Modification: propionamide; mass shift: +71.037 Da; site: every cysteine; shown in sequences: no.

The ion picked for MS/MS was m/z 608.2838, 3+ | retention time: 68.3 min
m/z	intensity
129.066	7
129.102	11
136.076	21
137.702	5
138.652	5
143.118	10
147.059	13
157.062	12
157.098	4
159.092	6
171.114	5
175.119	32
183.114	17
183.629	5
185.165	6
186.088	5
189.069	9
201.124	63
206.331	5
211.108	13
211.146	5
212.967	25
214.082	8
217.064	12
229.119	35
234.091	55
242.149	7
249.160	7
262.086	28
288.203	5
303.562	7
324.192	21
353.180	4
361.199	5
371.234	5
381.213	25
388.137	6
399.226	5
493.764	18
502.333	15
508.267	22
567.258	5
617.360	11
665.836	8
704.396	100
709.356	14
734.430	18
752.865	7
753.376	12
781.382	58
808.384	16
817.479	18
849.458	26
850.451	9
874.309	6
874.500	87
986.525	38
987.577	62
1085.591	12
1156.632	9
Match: SCGSSCAVHDLIFWR
Certainty: 99%
Lower-ranked matches: nothing close
Modified residues: only the fixed ones | Formula: C79H119N23O23S2 | Error: +0.3 ppm | Matched intensity: 33% | Backbone bonds with an ion: 12 of 14 | Residues whose order the peaks leave open: S1-C2
Marked peaks: Imm-W at 159.092; y(1) at 175.119; a(2) at 234.091; b(2) at 262.086; y(2) at 361.199; y(7)^2 at 493.764; y(3) at 508.267; y(10)^2 at 665.836; y(11)^2 at 709.356; y(5) at 734.430; y(12)^2 at 752.865; y(13)^2 at 781.382; y(6) at 849.458; y(7) at 986.525; y(8) at 1085.591; y(9) at 1156.632

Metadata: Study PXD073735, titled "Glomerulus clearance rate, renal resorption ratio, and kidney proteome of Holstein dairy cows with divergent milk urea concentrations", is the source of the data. This one is from Bos taurus. Sample details: strain: German Holstein; material: kidney cortex and medulla; medium: total mixed ration, 15% crude protein. Digestion: trypsin. Analysis was carried out on Q Exactive HF.